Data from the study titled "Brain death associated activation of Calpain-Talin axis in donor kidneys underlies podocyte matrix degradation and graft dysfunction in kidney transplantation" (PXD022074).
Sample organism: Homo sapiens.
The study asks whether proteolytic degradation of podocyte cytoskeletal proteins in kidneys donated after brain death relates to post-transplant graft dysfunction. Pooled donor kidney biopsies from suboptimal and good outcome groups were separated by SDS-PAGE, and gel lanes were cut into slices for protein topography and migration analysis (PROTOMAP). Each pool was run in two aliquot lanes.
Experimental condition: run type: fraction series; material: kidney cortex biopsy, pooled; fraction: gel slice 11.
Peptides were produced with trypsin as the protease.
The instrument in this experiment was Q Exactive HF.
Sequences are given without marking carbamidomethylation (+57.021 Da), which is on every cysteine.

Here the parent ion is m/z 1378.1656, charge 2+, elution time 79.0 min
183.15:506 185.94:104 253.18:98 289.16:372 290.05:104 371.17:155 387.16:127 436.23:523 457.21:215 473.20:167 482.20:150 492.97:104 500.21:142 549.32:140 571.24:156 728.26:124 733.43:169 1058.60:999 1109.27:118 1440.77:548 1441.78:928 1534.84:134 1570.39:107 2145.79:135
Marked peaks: 289.16 is y3, 436.23 is y4, 549.32 is y5, 733.43 is y7, 1058.60 is y10, 1440.77 is y14, 482.20 is b4-NH3, 387.16 is int. AWE, 473.20 is int. PIM(ox)D, 1441.78 is y14 isotope
Putative peptide: QCPIM(ox)DPAWEAPEGVPIDAIIFGGR 0.90
Modifications: oxidation on M5 | Mass error: +0.8 ppm | Intensity explained: 65% | Backbone bonds with an ion: 6 of 24 | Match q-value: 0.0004 | Protein: Phosphoenolpyruvate carboxykinase [GTP], mitochondrial (PCK2, Q16822) | Position in protein: 430-454 | Taxon: Homo sapiens | Precursor neutral mass: 2754.317 Da | Order not shown by the fragments: Q1-A11, P12-V15, P16-D18, A19-I20, G23-R25